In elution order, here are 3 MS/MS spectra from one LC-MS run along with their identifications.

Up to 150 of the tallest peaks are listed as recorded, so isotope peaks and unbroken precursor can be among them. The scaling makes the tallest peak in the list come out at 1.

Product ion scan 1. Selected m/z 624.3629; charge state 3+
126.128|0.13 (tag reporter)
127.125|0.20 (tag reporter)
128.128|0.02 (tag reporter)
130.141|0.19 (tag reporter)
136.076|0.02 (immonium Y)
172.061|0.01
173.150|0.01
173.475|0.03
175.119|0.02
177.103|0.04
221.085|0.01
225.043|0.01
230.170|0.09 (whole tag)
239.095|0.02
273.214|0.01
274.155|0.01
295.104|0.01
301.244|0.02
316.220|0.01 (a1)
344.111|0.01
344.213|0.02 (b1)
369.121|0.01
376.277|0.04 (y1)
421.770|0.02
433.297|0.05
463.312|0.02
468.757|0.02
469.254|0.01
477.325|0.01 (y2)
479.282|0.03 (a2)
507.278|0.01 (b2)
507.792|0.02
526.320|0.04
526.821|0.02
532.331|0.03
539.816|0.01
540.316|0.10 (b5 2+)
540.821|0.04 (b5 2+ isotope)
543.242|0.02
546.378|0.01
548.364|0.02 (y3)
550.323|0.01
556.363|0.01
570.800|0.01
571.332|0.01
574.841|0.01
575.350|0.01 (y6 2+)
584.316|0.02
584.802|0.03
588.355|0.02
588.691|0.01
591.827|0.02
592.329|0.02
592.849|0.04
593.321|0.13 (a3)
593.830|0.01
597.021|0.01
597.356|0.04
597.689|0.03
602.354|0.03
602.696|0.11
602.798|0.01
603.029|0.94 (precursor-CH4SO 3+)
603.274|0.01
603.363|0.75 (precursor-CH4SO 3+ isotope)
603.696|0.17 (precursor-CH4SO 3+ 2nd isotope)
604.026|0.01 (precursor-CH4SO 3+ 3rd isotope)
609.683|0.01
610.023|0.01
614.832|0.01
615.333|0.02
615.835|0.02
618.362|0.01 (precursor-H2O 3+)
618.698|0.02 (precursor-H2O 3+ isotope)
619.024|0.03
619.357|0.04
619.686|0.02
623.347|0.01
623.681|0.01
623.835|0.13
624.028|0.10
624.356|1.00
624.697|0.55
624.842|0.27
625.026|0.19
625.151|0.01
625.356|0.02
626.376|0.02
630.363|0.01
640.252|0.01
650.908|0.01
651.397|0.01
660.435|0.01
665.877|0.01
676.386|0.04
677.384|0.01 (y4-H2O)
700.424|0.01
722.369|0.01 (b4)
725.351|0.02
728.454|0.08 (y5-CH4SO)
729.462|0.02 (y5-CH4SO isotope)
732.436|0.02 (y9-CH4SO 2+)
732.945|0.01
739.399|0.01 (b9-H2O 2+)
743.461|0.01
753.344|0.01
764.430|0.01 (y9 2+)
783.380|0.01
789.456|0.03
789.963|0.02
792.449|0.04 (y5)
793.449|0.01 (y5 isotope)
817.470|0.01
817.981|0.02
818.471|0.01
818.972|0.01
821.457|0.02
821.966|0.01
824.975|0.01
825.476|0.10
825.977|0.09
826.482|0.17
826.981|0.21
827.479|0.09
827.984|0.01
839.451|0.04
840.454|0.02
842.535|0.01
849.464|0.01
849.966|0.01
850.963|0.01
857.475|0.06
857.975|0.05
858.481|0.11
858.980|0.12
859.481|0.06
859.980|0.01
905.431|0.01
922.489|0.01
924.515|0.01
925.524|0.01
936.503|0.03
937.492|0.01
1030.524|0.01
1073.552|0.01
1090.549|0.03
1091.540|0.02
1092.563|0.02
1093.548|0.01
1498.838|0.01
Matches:
1) [TMT6plex]-NYNTK[TMT6plex]PM[Oxidation]ATK[TMT6plex] (fairly confident)
Measured neutral mass: 1870.067 Da

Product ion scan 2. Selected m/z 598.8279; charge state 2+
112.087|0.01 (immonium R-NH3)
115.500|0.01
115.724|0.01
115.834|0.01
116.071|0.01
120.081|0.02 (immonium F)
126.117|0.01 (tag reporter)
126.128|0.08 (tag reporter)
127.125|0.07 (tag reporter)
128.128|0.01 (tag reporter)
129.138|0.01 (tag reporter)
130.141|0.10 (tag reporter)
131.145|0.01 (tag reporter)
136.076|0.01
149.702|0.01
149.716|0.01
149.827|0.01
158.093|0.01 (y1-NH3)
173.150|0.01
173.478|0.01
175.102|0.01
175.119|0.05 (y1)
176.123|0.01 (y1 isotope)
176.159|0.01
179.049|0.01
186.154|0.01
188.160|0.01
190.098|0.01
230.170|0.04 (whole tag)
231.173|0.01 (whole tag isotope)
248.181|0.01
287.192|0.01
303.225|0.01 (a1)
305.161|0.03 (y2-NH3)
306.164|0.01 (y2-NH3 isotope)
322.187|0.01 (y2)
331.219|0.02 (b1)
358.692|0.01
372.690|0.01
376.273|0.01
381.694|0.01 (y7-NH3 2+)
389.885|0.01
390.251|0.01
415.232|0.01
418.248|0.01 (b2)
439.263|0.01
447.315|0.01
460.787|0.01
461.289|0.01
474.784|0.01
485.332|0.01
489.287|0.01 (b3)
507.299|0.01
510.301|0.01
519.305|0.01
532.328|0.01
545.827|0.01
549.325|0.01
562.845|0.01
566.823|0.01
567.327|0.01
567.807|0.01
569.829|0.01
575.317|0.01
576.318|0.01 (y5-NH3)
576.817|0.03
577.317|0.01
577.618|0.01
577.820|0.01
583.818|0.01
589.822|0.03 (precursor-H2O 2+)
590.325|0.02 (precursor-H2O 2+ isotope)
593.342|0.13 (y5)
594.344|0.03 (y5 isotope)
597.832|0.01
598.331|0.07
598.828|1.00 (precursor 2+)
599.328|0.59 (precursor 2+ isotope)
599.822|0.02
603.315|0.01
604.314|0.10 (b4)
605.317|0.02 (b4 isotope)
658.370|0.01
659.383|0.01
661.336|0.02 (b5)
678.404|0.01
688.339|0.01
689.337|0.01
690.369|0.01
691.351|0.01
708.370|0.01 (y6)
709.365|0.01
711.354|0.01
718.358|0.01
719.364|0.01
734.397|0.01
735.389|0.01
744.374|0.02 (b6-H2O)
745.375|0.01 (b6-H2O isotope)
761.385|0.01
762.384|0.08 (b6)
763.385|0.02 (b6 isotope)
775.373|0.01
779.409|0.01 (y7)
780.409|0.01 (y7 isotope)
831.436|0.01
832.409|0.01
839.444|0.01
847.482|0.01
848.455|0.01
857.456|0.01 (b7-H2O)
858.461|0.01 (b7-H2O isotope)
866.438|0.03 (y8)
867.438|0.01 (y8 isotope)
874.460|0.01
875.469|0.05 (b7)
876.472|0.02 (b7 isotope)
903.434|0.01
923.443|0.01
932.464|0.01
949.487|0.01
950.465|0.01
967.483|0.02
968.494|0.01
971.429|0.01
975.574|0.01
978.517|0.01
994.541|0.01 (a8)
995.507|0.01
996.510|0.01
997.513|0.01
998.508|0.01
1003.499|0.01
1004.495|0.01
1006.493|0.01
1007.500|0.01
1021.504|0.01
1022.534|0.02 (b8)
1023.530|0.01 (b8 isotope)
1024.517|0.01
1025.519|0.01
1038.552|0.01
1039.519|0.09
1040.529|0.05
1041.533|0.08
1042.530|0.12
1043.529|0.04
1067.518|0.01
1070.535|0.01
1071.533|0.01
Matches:
1) [TMT6plex]-TSADGTIFR (confident)
Measured neutral mass: 1195.641 Da

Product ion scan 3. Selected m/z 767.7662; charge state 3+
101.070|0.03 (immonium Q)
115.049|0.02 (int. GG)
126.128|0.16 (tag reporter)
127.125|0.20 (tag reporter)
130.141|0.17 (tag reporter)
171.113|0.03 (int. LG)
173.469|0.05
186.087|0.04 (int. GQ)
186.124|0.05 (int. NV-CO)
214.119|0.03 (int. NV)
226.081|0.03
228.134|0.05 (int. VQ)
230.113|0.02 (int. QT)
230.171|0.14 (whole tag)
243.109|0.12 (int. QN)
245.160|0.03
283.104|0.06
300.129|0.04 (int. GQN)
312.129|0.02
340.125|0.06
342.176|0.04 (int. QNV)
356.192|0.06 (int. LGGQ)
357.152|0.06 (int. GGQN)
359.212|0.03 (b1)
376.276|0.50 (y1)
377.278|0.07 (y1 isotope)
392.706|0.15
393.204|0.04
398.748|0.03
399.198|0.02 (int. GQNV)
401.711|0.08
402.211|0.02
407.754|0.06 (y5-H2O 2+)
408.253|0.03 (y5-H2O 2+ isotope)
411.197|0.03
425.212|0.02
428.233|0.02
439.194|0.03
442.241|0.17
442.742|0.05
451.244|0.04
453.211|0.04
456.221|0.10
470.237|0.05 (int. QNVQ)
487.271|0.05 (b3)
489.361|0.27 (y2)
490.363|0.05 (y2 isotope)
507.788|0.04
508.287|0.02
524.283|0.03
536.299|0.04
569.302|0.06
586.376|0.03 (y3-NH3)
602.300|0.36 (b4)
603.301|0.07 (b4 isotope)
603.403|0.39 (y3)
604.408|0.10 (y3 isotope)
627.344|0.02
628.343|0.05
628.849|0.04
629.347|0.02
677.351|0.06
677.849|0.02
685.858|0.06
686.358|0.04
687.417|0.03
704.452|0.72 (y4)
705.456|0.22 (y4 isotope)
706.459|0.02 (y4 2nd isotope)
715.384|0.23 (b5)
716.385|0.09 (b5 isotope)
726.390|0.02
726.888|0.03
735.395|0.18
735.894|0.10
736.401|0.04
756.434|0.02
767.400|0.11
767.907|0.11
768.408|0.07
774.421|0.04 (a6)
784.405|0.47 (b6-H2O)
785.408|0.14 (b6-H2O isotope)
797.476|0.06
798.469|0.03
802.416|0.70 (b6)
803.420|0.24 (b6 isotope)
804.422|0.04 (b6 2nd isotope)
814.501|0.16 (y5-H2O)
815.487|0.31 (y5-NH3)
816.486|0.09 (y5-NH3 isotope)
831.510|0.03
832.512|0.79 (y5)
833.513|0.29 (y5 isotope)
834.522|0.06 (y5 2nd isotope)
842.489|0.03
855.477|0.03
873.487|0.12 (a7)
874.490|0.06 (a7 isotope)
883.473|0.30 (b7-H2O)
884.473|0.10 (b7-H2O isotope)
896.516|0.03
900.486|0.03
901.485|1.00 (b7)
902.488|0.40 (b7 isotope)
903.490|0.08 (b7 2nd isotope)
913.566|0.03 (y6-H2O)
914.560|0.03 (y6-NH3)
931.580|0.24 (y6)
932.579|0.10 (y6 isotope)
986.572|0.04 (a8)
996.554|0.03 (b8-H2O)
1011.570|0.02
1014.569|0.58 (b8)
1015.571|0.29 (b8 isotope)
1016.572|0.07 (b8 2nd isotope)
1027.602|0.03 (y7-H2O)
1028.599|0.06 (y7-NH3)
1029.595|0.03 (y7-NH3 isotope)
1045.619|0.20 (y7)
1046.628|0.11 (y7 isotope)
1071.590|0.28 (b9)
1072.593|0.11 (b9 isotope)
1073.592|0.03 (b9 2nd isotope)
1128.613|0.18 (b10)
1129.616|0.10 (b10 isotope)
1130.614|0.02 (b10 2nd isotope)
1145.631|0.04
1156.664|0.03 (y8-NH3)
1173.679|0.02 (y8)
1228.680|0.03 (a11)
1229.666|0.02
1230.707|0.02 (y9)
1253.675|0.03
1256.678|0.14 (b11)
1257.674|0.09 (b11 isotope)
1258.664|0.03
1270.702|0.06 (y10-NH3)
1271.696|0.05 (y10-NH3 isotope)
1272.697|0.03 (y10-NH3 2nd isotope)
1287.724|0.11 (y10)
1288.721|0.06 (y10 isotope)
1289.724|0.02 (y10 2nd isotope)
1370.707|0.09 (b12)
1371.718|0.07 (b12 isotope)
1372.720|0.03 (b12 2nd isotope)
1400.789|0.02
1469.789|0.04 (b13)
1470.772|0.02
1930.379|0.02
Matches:
1) [TMT6plex]-EGADLSVLGGQNVQTNLK[TMT6plex] (confident)
Measured neutral mass: 2300.277 Da

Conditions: Derived from Chlamydomonas reinhardtii. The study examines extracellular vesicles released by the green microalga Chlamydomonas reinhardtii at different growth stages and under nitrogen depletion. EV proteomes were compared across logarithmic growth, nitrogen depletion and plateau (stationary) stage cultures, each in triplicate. The sample: material: extracellular vesicles from culture medium. Protein digestion was performed with trypsin. Setup: Orbitrap Fusion, HCD.